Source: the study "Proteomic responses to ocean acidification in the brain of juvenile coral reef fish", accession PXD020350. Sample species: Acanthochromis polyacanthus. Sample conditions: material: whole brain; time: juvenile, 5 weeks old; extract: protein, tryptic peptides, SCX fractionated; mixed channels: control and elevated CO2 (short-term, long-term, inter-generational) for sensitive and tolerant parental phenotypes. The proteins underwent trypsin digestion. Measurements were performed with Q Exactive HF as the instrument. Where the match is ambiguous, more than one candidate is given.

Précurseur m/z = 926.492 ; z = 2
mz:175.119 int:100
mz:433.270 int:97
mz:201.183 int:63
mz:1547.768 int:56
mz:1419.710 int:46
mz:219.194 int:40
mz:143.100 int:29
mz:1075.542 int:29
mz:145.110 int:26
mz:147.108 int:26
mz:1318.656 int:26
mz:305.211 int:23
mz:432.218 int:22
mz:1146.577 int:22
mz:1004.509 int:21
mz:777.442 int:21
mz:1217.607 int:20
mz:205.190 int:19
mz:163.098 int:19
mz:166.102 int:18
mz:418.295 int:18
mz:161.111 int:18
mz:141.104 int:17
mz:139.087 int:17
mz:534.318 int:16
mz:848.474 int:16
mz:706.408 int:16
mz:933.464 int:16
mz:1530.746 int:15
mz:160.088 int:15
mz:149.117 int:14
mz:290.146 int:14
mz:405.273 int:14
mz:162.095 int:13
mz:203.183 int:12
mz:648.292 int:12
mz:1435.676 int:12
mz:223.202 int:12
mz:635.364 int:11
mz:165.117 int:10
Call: (itraq8)-QTTAAAAATLSEAADR
Confidence in the match: 99%
Modified residues: an iTRAQ 8-plex tag on the N-terminus; Calculated mass: 1850.9641 Da; Bond coverage: 11 of 15; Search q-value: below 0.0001; Measured neutral mass: 1850.969 Da; Residues whose order the peaks leave open: A8-L10, S11-E12
Fragment matches:
| m/z | ion |
|---|---|
| 175.119 | y1 |
| 290.146 | y2 |
| 432.218 | y4 |
| 648.292 | y6 |
| 933.464 | y9 |
| 1004.509 | y10 |
| 1075.542 | y11 |
| 1146.577 | y12 |
| 1217.607 | y13 |
| 1318.656 | y14 |
| 1419.710 | y15 |
| 433.270 | b1 |
| 534.318 | b2 |
| 635.364 | b3 |
| 706.408 | b4 |
| 777.442 | b5 |
| 848.474 | b6 |
| 405.273 | a1 |
| 305.211 | cleaved tag |